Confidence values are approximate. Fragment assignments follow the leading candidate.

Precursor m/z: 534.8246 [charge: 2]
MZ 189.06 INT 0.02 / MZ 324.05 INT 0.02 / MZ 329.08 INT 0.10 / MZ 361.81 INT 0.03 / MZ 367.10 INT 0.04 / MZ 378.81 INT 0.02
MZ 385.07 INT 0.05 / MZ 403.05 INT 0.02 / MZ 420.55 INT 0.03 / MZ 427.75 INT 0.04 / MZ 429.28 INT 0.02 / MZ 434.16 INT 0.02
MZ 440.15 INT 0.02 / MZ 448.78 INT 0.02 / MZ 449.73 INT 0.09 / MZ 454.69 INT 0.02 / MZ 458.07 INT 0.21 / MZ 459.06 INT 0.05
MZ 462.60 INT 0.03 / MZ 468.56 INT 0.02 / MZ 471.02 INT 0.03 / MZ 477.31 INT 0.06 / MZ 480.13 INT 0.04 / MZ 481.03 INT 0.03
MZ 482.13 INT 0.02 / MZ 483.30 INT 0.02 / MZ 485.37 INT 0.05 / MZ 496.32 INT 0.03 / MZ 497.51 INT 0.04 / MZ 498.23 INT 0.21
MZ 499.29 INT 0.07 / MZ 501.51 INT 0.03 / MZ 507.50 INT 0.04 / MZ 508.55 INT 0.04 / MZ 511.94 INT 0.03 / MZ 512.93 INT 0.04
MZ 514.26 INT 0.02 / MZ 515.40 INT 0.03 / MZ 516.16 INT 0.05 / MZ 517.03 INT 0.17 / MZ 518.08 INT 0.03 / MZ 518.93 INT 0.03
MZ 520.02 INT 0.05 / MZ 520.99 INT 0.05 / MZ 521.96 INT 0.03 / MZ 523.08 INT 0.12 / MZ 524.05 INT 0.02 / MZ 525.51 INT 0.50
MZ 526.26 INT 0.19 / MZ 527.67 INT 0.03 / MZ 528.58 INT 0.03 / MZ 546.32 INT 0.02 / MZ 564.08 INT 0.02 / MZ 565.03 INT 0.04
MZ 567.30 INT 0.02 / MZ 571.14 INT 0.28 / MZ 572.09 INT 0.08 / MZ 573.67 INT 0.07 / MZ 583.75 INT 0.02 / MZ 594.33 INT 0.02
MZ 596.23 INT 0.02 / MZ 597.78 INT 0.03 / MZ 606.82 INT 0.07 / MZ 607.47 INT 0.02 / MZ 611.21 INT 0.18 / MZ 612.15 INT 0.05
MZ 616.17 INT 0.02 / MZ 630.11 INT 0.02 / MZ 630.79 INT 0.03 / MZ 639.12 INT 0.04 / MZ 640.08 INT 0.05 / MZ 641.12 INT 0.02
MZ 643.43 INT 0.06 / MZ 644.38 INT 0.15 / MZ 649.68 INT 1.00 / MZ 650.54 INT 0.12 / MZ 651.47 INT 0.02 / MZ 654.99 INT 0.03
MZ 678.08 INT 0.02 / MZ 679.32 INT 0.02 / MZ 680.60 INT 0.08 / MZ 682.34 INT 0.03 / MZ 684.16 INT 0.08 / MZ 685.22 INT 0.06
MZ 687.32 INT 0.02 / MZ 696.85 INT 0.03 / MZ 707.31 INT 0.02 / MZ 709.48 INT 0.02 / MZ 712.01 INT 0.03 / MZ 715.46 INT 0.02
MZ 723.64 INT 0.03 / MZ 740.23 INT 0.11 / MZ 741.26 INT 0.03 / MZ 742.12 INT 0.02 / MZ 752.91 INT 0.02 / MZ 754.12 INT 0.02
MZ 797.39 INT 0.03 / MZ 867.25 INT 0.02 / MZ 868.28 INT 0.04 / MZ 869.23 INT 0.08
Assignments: 329.08 is y_3 | 458.07 is y_4 | 571.14 is y_5 | 684.16 is y_6 | 797.39 is y_7 | 449.73 is y_8^2+ | 385.07 is b_4 | 498.23 is b_5 | 611.21 is b_6 | 740.23 is b_7 | 367.10 is b_4-H2O | 480.13 is b_5-H2O | 525.51 is p-H2O^2+ | 459.06 is y_4 isotope | 499.29 is b_5 isotope | 572.09 is y_5 isotope | 612.15 is b_6 isotope | 741.26 is b_7 isotope
Hits: {"GLTLIIEPGR": 0.99}
Formula: C48H85N13O14; Error: +0.7 ppm; Explained intensity: 35%; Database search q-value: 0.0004; From protein: diaminopimelate decarboxylase (KP509_14G008300, A0A8T2T5I2); Location: 340-349; Taxon: Ceratopteris richardii

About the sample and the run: Source species: Ceratopteris richardii. Experimental condition: run type: fraction series; material: frond extract; extract: native extract, size exclusion chromatography. Enzymatic digestion was performed using trypsin. MS/MS acquired on Orbitrap Fusion. Fragment masses are of low resolution, good to about 0.5 m/z.